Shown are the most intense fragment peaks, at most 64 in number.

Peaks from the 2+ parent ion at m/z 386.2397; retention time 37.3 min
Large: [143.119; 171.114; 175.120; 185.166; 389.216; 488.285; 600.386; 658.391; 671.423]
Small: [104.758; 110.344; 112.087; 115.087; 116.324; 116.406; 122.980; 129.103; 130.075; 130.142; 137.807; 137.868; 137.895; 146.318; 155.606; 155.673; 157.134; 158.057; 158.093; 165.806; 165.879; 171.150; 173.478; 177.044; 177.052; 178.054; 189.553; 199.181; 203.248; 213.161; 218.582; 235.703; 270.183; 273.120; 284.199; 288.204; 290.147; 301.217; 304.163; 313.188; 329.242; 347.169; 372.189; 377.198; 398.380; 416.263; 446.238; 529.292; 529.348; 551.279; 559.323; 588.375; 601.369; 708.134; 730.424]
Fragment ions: 175.120 [y1]; 290.147 [y2]; 389.216 [y3]; 488.285 [y4]; 601.369 [y5]; 658.391 [y6]; 171.114 [b2]; 284.199 [b3]; 158.093 [y1-17]; 273.120 [y2-17]; 372.189 [y3-17]; 143.119 [a2]; 185.166 [internal LV-28]; 213.161 [internal LV]; 270.183 [internal GLV]; 112.087 [immonium R-17]
Candidate sequences:
- LGLVVDR (99%)
Molecular formula: C34H62N10O10 | Precursor error: -0.2 ppm | Explained intensity: 65% | Cleavages seen: 6 of 6 | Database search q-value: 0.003 | Observed mass: 770.465 Da | Residues the ladder does not order: none

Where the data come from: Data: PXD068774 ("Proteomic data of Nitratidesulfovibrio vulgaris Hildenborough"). The sample was taken from Nitratidesulfovibrio vulgaris str. Hildenborough. Sample details: strain: Hildenborough DSM 644; material: whole cell pellet; treatment: no sulfamethoxazole; dose: 0 µM; medium: hydrogen, acetate, sulfate; time: day 31, late stationary phase; extract: tryptic digest of crude extract. The sample was digested using trypsin. Instrument: Orbitrap Fusion; fragmentation: HCD.